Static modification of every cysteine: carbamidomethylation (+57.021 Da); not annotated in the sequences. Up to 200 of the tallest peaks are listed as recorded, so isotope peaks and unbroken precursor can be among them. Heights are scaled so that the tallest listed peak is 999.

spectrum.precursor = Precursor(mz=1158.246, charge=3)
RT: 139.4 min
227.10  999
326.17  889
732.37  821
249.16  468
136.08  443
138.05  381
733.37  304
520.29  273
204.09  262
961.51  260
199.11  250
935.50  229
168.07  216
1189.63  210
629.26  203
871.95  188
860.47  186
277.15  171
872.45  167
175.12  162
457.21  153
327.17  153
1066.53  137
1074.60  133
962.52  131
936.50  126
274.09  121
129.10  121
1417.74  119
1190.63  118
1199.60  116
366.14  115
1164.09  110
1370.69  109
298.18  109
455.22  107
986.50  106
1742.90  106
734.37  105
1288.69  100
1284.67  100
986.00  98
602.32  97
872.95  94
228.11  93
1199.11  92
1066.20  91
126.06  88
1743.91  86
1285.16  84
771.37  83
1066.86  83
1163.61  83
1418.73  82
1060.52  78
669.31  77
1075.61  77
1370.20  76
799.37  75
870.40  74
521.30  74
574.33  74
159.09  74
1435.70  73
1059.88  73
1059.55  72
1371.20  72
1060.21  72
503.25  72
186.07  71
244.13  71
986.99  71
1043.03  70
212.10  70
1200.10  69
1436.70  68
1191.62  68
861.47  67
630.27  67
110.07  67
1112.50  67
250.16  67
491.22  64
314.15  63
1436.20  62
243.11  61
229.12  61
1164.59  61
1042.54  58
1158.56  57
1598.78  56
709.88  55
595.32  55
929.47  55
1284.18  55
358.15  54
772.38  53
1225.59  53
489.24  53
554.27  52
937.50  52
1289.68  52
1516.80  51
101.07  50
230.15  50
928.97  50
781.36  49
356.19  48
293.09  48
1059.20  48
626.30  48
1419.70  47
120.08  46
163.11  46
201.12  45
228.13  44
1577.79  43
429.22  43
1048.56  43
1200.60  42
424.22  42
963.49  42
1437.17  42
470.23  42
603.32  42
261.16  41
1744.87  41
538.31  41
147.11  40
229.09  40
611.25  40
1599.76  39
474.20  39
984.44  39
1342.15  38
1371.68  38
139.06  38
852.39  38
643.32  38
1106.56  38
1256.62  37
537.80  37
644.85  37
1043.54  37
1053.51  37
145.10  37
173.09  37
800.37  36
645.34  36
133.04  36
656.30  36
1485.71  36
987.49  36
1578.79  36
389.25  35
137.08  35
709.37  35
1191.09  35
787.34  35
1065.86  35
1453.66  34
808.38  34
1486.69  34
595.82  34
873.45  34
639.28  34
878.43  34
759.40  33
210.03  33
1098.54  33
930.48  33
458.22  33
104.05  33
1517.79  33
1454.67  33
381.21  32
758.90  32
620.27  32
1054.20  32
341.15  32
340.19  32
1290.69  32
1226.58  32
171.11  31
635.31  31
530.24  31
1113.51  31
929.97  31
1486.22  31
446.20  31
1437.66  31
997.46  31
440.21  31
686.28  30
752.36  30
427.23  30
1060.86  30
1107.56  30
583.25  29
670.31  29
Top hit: YLPEVMGDGLANQINNPEVEVDITKPDMTIR isolated at M+1, probability 0.90
Modified residues: none | Share of listed intensity explained: 53% | Protein's organism: Homo sapiens | Measured neutral mass: 3471.716 Da (M+1 peak)
Interpreted peaks:
* 326.17 = internal PEV
* 732.37 = y6
* 249.16 = a2
* 136.08 = immonium Y
* 733.37 = y6 M+1
* 520.29 = y4
* 961.51 = y8
* 1189.63 = y10
* 629.26 = internal PEVMGD
* 871.95 = y15(2+)
* 860.47 = y7
* 277.15 = b2
* 872.45 = y15(2+) M+1
* 175.12 = y1
* 457.21 = internal PEVM
* 327.17 = internal PEV M+1
* 1066.53 = y29(3+) M+2
* 1074.60 = y9
* 962.52 = y8 M+1
* 1417.74 = y12
* 1190.63 = y10 M+1
* 1370.69 = y25(2+) M+1
* 986.50 = y17(2+) M+1
* 1742.90 = y15
* 734.37 = y6 M+2
* 1288.69 = y11
* 986.00 = y17(2+)
* 602.32 = b5
* 872.95 = y15(2+) M+2
* 1199.11 = y21(2+)
* 1066.20 = y29(3+) M+1
* 1743.91 = y15 M+1
* 1066.86 = y29(3+) M+3
* 669.31 = internal PEVEVD
* 1370.20 = y25(2+)
* 521.30 = y4 M+1
* 574.33 = a5
* 1435.70 = y26(2+)
* 1371.20 = y25(2+) M+2
* 503.25 = b4
* 986.99 = y17(2+) M+2
* 1436.70 = y26(2+) M+2
* 1191.62 = y10 M+2
* 861.47 = y7 M+1
* 630.27 = internal PEVMGD M+1
* 250.16 = a2 M+1
* 314.15 = internal ANQ
* 1436.20 = y26(2+) M+1
* 1042.54 = y18(2+)
* 595.32 = y10(2+)
* 929.47 = y16(2+) M+1
* 1289.68 = y11 M+1
* 1516.80 = y13
* 101.07 = immonium Q
* 928.97 = y16(2+)
* 356.19 = b3-H2O
* 470.23 = internal NQIN
* 603.32 = b5 M+1
* 538.31 = y9(2+) M+1
* 1106.56 = y19(2+)
* 537.80 = y9(2+)
* 644.85 = y11(2+)
* 987.49 = y17(2+) M+3
* 389.25 = y3
* 137.08 = immonium Y M+1
* 709.37 = y12(2+)
* 1065.86 = y29(3+)
* 595.82 = y10(2+) M+1
* 873.45 = y15(2+) M+3
* 759.40 = y13(2+) M+1
* 930.48 = y16(2+) M+3
* 104.05 = immonium M
* 1517.79 = y13 M+1
* 758.90 = y13(2+)
* 341.15 = internal NPE
* 340.19 = internal LPE
* 1290.69 = y11 M+2
* 635.31 = y5
* 929.97 = y16(2+) M+2
* 440.21 = internal NPEV
* 427.23 = internal LANQ
* 670.31 = internal PEVEVD M+1

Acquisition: Species of origin: Homo sapiens. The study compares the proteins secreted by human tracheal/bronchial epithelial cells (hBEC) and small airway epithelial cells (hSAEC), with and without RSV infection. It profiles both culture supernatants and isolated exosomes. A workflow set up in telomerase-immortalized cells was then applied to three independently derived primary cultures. Protease for the digest: trypsin. The spectra were recorded with HCD fragmentation.